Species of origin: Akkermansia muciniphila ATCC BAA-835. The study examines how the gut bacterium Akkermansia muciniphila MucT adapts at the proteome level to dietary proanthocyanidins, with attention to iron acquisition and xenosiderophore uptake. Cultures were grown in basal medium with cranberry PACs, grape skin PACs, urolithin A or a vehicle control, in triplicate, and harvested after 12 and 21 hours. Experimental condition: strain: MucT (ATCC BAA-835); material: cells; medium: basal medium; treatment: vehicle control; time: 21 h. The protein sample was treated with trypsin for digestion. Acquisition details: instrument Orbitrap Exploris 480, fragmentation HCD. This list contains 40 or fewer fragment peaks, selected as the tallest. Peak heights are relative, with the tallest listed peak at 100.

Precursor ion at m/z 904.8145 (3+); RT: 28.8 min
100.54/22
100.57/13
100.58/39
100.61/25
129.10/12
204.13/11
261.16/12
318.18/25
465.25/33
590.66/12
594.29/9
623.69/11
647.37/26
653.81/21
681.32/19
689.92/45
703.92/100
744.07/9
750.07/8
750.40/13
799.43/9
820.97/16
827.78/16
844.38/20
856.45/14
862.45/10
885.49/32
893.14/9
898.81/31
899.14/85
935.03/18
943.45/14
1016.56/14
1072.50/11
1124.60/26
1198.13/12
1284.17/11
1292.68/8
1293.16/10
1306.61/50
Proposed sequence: RQLRPVSIANGTIPHEVYSEFGGGK [probable]
PTMs: none | Theoretical neutral mass: 2711.4143 Da | Precursor error: +2.7 ppm | Matched intensity: 68% | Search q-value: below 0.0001 | Source protein: Small ribosomal subunit protein uS5 (rpsE, B2UQM7) | Location: 65-89
Fragment matches: 204.13 is y(2); 261.16 is y(3); 318.18 is y(4); 465.25 is y(5); 594.29 is y(6); 681.32 is y(7); 844.38 is y(8); 943.45 is y(9); 1072.50 is y(10); 1306.61 is y(12); 653.81 is y(12)(2+); 647.37 is b(12)(2+); 703.92 is b(13)(2+); 820.97 is b(15)(2+); 885.49 is b(16)(2+); 935.03 is b(17)(2+); 1016.56 is b(18)(2+); 1124.60 is b(20)(2+); 1198.13 is b(21)(2+); 129.10 is y(1)-18; 898.81 is precursor-18(3+); 899.14 is precursor-17(3+)